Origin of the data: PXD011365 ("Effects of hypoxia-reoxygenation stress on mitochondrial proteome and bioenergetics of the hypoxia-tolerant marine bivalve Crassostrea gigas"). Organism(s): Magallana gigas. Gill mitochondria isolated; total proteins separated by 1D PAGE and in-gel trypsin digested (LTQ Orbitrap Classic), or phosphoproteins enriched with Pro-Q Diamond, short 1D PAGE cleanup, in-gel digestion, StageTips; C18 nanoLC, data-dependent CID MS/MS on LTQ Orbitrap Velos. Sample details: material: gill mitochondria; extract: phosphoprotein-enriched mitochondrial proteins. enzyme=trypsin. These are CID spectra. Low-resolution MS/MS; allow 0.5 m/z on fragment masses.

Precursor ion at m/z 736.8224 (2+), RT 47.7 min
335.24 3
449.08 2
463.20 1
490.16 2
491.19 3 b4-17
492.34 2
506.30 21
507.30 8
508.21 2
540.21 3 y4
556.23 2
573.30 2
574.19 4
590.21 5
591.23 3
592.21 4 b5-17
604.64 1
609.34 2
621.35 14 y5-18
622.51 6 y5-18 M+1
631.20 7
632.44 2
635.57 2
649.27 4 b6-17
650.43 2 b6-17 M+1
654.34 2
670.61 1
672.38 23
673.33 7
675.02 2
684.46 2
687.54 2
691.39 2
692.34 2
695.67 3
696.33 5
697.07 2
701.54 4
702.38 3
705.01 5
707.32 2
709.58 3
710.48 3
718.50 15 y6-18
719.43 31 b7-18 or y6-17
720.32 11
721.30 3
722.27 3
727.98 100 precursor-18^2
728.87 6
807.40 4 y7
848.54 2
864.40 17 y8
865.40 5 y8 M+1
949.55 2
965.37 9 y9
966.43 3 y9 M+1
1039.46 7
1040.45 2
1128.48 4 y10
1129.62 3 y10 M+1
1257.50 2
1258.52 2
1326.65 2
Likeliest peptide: QSEYTGAPVM[Oxidation]MDK
Reliability: possible, 60%
Lower-ranked matches: QSEYTGAPVMM[Oxidation]DK (possible, 40%)
Measured neutral mass: 1471.630 Da